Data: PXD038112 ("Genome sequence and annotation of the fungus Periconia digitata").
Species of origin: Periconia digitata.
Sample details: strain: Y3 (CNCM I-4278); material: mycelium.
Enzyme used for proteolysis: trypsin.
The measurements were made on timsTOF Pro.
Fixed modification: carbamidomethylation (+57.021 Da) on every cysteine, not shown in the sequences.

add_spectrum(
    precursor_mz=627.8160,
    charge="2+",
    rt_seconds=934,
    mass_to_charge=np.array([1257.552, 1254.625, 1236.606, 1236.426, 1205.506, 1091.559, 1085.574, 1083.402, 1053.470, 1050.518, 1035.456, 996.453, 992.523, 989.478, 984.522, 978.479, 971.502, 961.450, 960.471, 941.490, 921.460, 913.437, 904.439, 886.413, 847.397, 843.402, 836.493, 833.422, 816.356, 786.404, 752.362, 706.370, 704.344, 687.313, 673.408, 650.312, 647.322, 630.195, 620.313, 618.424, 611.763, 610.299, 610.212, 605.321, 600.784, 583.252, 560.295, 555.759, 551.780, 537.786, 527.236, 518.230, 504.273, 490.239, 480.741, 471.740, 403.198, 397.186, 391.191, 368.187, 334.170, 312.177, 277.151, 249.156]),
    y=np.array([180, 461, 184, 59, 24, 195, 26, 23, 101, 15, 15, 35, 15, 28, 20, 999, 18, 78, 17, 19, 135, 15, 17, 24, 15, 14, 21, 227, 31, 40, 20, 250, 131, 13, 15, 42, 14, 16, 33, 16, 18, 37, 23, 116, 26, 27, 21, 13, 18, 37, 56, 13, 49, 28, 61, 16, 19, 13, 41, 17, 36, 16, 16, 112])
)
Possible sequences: {"YLGSQTTITDR": "99%"}
Chemical formula: C53H87N15O20
Theoretical neutral mass: 1253.6252 Da
Intensity explained: 60%
Bond coverage: 7 of 10
Organism: Periconia digitata
Peak annotations:
m/z 978.479: y9
m/z 1254.625: prec
m/z 706.370: y6
m/z 1091.559: y10
m/z 921.460: y8
m/z 605.321: y5
m/z 249.156: a2
m/z 961.450: y9-NH3
m/z 480.741: y9-H2O++
m/z 504.273: y4
m/z 650.312: b6
m/z 391.191: y3
m/z 334.170: b3
m/z 403.198: b4-H2O
m/z 960.471: y9-H2O
m/z 904.439: y8-NH3
m/z 277.151: b2